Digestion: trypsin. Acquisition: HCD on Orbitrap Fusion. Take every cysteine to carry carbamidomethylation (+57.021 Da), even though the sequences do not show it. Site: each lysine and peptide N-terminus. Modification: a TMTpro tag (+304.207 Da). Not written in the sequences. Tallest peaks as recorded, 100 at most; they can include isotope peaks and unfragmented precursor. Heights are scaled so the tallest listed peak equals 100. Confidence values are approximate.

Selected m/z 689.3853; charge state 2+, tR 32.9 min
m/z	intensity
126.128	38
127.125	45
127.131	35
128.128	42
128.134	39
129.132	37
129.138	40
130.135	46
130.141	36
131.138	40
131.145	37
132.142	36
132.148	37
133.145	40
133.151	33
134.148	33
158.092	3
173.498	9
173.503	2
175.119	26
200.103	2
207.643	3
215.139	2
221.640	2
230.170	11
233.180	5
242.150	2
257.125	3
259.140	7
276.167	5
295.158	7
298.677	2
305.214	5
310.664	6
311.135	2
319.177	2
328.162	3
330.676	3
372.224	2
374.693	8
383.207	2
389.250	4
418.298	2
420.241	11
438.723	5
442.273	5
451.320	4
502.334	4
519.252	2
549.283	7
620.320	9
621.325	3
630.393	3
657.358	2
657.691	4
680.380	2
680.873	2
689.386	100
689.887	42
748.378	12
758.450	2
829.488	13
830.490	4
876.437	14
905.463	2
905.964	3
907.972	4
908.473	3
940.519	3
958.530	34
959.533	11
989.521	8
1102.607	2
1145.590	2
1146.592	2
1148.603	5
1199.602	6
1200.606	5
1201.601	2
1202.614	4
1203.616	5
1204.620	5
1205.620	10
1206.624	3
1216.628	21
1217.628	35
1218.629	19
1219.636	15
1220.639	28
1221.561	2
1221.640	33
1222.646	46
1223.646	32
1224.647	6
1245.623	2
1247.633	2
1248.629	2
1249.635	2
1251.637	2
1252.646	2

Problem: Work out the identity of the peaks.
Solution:
m/z 126.128: tag reporter
m/z 127.125: tag reporter
m/z 127.131: tag reporter
m/z 128.128: tag reporter
m/z 128.134: tag reporter
m/z 129.132: tag reporter
m/z 129.138: tag reporter
m/z 130.135: tag reporter
m/z 130.141: tag reporter
m/z 131.138: tag reporter
m/z 131.145: tag reporter
m/z 132.142: tag reporter
m/z 132.148: tag reporter
m/z 133.145: tag reporter
m/z 133.151: tag reporter
m/z 134.148: tag reporter
m/z 158.092: y1-NH3
m/z 175.119: y1
m/z 259.140: y2-NH3
m/z 276.167: y2
m/z 305.214: intact tag
m/z 328.162: internal AQQ
m/z 372.224: y3-NH3
m/z 389.250: y3
m/z 420.241: b1
m/z 502.334: y4
m/z 549.283: b2
m/z 620.320: b3
m/z 621.325: b3 iso1
m/z 630.393: y5
m/z 680.380: parent-H2O^2+
m/z 680.873: parent-NH3^2+
m/z 689.386: parent^2+
m/z 689.887: parent^2+ iso1
m/z 748.378: b4
m/z 758.450: y6
m/z 829.488: y7
m/z 830.490: y7 iso1
m/z 876.437: b5
m/z 940.519: y8-H2O
m/z 958.530: y8
m/z 959.533: y8 iso1
m/z 989.521: b6
m/z 1102.607: b7

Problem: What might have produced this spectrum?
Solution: DEAQQLITR (almost certain, 99%)

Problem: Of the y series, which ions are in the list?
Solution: y1, y2, y3, y4, y5, y6, y7 and y8.

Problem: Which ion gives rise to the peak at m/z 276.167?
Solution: The m/z 276.167 peak is y2, meaning the last 2 residues (TR), charge 1+.

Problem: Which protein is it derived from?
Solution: Growth factor receptor-bound protein 14 (Grb14, O88900), residues 445 to 453.